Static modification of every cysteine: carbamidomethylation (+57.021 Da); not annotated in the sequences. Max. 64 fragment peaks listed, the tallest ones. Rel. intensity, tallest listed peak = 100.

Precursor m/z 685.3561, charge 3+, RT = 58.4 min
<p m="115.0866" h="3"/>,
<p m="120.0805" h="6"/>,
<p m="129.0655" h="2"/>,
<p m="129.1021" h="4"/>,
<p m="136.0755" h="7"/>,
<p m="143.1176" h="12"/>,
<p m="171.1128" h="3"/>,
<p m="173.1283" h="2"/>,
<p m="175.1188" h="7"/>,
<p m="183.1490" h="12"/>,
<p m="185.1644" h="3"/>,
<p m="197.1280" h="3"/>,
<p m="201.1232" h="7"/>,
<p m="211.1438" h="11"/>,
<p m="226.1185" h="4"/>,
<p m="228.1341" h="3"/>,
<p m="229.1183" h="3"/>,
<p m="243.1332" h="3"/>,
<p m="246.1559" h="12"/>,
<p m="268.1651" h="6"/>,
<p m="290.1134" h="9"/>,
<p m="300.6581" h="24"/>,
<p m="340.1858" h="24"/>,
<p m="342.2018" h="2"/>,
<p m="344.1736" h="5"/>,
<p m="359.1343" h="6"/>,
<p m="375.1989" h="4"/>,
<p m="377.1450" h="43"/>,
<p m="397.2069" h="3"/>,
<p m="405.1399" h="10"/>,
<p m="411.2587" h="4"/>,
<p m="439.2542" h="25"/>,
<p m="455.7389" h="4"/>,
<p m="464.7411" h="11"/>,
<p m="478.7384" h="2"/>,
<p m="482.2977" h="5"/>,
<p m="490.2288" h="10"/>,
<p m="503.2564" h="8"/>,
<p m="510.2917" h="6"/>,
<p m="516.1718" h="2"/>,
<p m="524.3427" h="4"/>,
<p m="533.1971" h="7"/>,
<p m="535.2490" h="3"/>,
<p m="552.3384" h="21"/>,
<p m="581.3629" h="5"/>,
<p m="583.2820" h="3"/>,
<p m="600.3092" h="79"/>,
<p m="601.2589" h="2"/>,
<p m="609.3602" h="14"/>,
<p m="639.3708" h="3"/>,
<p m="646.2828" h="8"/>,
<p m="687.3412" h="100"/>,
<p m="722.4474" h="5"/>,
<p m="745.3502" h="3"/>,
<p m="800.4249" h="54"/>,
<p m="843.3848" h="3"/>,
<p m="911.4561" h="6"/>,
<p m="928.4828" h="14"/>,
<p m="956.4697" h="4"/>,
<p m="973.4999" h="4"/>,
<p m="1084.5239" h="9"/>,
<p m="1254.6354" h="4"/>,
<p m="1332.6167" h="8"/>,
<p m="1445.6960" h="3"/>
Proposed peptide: GLPLEVISN(-nh3)GYQISPQEAR 70%
Interpreted peaks: 687.34: y6+, 600.31: y5+, 800.42: y7+, 439.25: internal-PLEV, 340.19: internal-PLE, 300.66: y5++, 552.34: internal-PLEVI, 928.48: y8+, 609.36: b6+, 246.16: y2+, 143.12: a2+, 183.15: internal-LP-CO, 211.14: internal-LP, 464.74: y8++, 405.14: internal-SN(-nh3)GY, 1332.62: y12+, 503.26: y4+, 175.12: y1+, 136.08: Imm-Y, 201.12: internal-IS, 510.29: b5+, 268.17: b3+, 911.46: y8-NH3+, 482.30: a5+, 344.17: y6++, 722.45: b7+, 581.36: a6+, 375.20: y3+, 1254.64: b12+, 226.12: internal-PQ, 455.74: y8-H2O++, 171.11: b2+, 639.37: internal-PLEVIS, 229.12: internal-EV, 583.28: y5-NH3+, 243.13: internal-LE, 397.21: internal-VISN(-nh3), 1445.70: y13+, 342.20: internal-LEV, 173.13: internal-IS-CO

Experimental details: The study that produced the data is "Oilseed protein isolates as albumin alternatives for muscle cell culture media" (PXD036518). The study tests bulk oilseed protein isolates from rapeseed, cottonseed and soybean as cheap replacements for recombinant albumin in serum-free media for bovine muscle stem cells. The isolates were characterized by shotgun proteomics to relate their protein composition to their function in culture. Recorded for this sample: organism: Brassica napus; material: rapeseed protein isolate; extract: alkaline extraction, acid precipitation, soluble at pH 7.2, ultrafiltration 3 kDa. Protease for the digest: trypsin. Fragmentation by HCD; spectra measured on Orbitrap Exploris 480.